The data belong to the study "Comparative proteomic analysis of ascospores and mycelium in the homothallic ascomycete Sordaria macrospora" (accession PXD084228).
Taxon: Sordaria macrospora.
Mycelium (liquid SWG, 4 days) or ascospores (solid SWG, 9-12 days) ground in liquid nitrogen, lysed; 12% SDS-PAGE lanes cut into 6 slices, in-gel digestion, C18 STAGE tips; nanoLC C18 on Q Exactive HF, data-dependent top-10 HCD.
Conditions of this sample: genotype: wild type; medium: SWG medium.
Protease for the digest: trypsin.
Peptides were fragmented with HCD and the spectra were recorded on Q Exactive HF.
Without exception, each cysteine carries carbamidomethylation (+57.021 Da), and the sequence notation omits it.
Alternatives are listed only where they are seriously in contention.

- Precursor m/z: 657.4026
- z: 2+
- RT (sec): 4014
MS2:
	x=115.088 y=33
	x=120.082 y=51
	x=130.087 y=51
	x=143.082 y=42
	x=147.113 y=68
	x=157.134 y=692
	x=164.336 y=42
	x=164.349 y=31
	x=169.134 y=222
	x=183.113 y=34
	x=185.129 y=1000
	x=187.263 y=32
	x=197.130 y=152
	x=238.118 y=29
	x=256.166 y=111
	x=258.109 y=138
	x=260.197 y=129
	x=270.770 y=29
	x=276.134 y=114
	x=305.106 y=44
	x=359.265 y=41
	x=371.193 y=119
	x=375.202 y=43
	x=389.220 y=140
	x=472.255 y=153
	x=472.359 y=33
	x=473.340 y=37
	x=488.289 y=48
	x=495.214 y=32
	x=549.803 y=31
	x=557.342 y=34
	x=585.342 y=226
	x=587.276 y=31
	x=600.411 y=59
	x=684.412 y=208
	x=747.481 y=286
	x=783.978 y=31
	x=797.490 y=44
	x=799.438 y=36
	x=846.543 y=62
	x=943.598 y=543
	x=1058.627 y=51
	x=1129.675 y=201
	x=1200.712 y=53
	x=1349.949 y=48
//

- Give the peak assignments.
  * 115.088 = internal-AA-CO
* 120.082 = immonium F
* 130.087 = y1-NH3
* 143.082 = internal-AA
* 147.113 = y1
* 157.134 = a2
* 169.134 = internal-PV-CO
* 185.129 = b2
* 197.130 = internal-PV
* 256.166 = b3
* 258.109 = internal-AAD
* 260.197 = y2
* 276.134 = internal-FQ
* 359.265 = y3
* 371.193 = b4
* 375.202 = internal-VFQ
* 389.220 = internal-FQL
* 472.255 = internal-PVFQ
* 472.359 = y4
* 488.289 = internal-VFQL
* 585.342 = internal-PVFQL
* 600.411 = y5
* 684.412 = internal-PVFQLV
* 747.481 = y6
* 846.543 = y7
* 943.598 = y8
* 1058.627 = y9
* 1129.675 = y10
* 1200.712 = y11

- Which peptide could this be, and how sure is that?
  {"IAADPVFQLVLK": "strong"}